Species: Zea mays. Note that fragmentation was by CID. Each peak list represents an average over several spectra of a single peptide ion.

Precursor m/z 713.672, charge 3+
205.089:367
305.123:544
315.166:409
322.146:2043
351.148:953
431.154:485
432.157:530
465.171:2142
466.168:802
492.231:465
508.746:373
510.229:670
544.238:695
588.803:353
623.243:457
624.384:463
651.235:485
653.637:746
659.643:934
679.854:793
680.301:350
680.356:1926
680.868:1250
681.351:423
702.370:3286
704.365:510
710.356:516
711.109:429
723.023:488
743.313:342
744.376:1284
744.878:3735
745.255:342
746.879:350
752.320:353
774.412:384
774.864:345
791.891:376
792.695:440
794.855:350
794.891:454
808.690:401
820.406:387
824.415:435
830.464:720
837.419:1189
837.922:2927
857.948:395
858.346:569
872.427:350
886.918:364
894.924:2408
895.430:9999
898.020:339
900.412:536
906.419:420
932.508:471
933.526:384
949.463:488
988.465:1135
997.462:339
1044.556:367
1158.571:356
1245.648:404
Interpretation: YWDWELAN(deam)ETKPIWMR
Posterior probability: 99%
Modified residues: deamidation on N8; Elemental formula: C101H139N23O27S; Calculated monoisotopic mass: 2137.9931 Da; Cleavages seen: 8 of 15; Order not shown by the fragments: L6-T10, P12-I13, W14-R16
Peak assignments:
mz,ion
492.231,y3
702.370,y5
830.464,y6
680.356,y11^2
744.878,y12^2
837.922,y13^2
895.430,y14^2
988.465,y15^2
465.171,b3
651.235,b4
1158.571,y9-NH3
886.918,y14-NH3^2
322.146,a2
431.154,int(DWE)
544.238,int(DWEL)
466.168,b3 iso1
680.868,y11^2 iso1